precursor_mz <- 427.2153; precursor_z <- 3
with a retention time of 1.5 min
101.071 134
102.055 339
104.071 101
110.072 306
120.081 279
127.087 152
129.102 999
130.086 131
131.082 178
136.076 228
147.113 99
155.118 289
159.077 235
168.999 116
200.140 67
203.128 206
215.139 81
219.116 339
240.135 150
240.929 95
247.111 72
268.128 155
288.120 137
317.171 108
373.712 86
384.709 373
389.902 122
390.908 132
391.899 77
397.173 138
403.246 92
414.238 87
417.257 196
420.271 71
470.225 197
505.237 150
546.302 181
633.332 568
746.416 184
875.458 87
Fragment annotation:
147.113  y1 +K
417.257  y3 +NR
546.302  y4 +E
633.332  y5 +S
317.171  y5²⁺
746.416  y6 +I
373.712  y6²⁺
875.458  y7 +E
247.111  b2 +M[Oxidation]V
129.102  y1-H2O
130.086  y1-NH3
470.225  b5-CH4SO
219.116  a2
288.120  int. SAE
102.055  imm(E)
Proposed sequence: M[Oxidation]VSAEISENRK (99%)
Modified residues: oxidation on M1
Precursor mass error: +0.2 ppm
Intensity explained: 48%
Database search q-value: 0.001
Protein match: Splicing regulator SDE2 (SDE2, Q6IQ49)
Residues: 182-192
Residues whose order the peaks leave open: M1-V2, S3-A4, N9-R10

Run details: Organism(s): Homo sapiens. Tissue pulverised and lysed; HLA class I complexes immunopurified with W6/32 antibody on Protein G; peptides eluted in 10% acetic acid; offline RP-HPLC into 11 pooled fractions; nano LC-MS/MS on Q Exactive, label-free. There was no protease digestion in this experiment. The data come from Q Exactive HF.